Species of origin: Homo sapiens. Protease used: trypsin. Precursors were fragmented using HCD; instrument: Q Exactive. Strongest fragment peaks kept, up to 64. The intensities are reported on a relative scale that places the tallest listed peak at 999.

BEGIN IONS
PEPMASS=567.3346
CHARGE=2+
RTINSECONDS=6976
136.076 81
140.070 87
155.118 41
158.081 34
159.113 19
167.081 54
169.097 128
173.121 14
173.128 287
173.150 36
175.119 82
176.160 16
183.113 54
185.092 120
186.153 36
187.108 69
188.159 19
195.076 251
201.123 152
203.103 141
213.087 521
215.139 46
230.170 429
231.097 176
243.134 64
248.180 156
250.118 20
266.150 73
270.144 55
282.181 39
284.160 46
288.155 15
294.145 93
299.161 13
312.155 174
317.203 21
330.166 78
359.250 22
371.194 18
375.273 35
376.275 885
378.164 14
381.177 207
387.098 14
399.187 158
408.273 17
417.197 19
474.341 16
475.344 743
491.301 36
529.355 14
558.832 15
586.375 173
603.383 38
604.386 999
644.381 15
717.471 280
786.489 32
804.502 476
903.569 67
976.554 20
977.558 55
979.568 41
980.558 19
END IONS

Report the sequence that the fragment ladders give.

In neutral form, the 2+ precursor at m/z 567.3346 has a mass of 1132.655 Da.

y series, read from the C-terminus, starting from water plus a proton (19.018):
y1 376.275: +357.257 = K(+229.16)
y2 475.344: +99.069 = V
y3 604.386: +129.042 = E
y4 717.471: +113.085 = L/I
y5 804.502: +87.031 = S
y6 903.569: +99.067 = V
Intact peptide (MH+) less the final y ion: 230.09 = a mass that would fit E + T, or M + V

Series: b; read from: N-terminus; start: a proton (1.007):
b2 231.097: +230.090 = a mass that would fit E + T, or M + V
b3 330.166: +99.069 = V
b4 417.197: +87.031 = S

Result: {230.090}VSLEVK(tmt), incomplete where a mass is shown. L is written for L/I.

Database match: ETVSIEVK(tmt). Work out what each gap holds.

The gap of 230.090 is ET, calculated 230.090.
Calculated mass 1132.654 Da; observed 1132.655 Da.

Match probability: 99%
Fragment annotation:
159.113  int. VS-CO
169.097  int. VS-H2O
173.128  int. TV-CO
183.113  int. TV-H2O
187.108  int. VS
201.123  int. TV
203.103  a2
213.087  b2-H2O
215.139  int. IE-CO
230.170  intact tag
231.097  b2
243.134  int. IE
270.144  int. TVS-H2O
288.155  int. TVS
312.155  b3-H2O
330.166  b3
359.250  y1-NH3
376.275  y1
399.187  b4-H2O
417.197  b4
475.344  y2
586.375  y3-H2O
604.386  y3
717.471  y4
786.489  y5-H2O
804.502  y5
903.569  y6